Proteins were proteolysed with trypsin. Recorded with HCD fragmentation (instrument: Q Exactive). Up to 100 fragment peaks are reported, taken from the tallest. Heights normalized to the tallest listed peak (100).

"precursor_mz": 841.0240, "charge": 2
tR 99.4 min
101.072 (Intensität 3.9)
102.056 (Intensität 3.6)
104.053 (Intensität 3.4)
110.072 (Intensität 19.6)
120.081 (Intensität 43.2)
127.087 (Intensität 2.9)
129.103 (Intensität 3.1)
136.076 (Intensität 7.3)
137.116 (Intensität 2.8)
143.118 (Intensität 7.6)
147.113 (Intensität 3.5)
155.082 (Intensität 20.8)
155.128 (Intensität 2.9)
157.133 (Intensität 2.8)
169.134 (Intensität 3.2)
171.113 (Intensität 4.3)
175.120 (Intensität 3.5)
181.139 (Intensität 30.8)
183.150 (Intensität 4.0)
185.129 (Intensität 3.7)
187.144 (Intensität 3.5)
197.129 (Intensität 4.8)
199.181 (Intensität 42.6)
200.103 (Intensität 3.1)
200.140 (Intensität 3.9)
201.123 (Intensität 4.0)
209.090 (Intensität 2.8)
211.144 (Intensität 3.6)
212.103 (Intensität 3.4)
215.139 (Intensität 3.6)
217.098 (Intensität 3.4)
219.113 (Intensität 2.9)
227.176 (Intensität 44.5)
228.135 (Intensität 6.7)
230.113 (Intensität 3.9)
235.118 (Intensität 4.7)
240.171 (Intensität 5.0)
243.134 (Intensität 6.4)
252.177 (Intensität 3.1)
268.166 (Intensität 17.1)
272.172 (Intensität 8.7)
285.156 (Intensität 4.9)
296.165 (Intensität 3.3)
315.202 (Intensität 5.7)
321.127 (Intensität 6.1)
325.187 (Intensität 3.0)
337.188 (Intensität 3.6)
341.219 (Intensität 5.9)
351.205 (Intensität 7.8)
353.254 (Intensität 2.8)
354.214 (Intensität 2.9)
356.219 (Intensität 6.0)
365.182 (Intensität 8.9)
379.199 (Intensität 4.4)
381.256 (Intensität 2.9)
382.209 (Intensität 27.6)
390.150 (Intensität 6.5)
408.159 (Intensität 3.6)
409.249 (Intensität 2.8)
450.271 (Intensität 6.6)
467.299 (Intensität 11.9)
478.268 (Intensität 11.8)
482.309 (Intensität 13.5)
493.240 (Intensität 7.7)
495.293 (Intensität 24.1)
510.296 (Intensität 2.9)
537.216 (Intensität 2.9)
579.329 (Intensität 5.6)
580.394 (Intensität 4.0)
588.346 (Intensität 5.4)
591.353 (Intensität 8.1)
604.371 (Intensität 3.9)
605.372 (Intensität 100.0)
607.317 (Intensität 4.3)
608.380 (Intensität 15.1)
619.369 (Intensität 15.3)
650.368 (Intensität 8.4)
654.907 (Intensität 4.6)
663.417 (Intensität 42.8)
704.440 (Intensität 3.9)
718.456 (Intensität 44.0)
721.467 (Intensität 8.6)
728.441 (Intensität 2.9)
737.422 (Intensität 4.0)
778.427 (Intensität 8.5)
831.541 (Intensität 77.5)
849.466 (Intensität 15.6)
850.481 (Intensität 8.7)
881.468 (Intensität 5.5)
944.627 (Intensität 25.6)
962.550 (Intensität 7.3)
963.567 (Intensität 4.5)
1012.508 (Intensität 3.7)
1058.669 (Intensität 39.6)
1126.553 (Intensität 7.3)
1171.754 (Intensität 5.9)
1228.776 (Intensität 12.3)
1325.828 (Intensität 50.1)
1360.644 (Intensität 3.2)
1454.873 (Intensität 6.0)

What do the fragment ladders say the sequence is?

Charge 2+ and m/z 841.0240 put the neutral mass of the precursor at 1680.033 Da.

Start at 19.018 (water plus a proton) and follow the y series from the C-terminus:
y1 181.139: +162.121 = R(+6.02)
y2 296.165: +115.026 = D
y3 409.249: +113.084 = L/I
y5 605.372: +196.123 = a gap that could be P + V
y6 718.456: +113.084 = L/I
y7 831.541: +113.085 = L/I
y8 944.627: +113.086 = L/I
y9 1058.669: +114.042 = N
y10 1171.754: +113.085 = L/I
y11 1228.776: +57.022 = G
y12 1325.828: +97.052 = P
y13 1454.873: +129.045 = E
What is left from the last y ion to MH+: 226.17 = a gap consistent with L/I + L/I

In the b series, reading runs from the N-terminus and begins at a proton (1.007):
b2 227.176: +226.169 = a gap consistent with L/I + L/I
b3 356.219: +129.043 = E
b5 510.296: +154.077 = a gap that could be G + P
b7 737.422: +227.126 = a gap that could be A + R, or L/I + N, or Q + V

So far the sequence reads <226.169>EPGLNLLL<196.123>LDR(+6.02), with masses in place of the unread parts. Each L may be isoleucine.

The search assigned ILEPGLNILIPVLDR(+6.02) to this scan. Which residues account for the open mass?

226.169 Da is IL, whose residues add up to 226.168.
196.123 Da is PV, whose residues add up to 196.121.
Peptide mass: 1680.028 Da (calculated).

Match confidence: confident
Peak annotations: 181.139 = y1, 296.165 = y2, 409.249 = y3, 605.372 = y5, 718.456 = y6, 831.541 = y7, 944.627 = y8, 1058.669 = y9, 1171.754 = y10, 1228.776 = y11, 1325.828 = y12, 663.417 = y12(2+), 1454.873 = y13, 227.176 = b2, 356.219 = b3, 510.296 = b5, 737.422 = b7, 588.346 = y5-17, 654.907 = y12-17(2+), 199.181 = a2, 127.087 = PG-28 internal, 143.118 = GL-28 internal, 155.082 = PG internal, 169.134 = PV-28 internal, 171.113 = GL internal, 183.150 = IP-28 internal, 197.129 = PV internal, 200.140 = LN-28 internal, 211.144 = IP internal, 215.139 = LE-28 internal, 228.135 = LN internal, 243.134 = LE internal, 268.166 = PGL internal, 285.156 = GLN internal, 341.219 = LNI internal, 382.209 = PGLN internal, 495.293 = PGLNI internal, 608.380 = PGLNIL internal, 102.056 = immonium E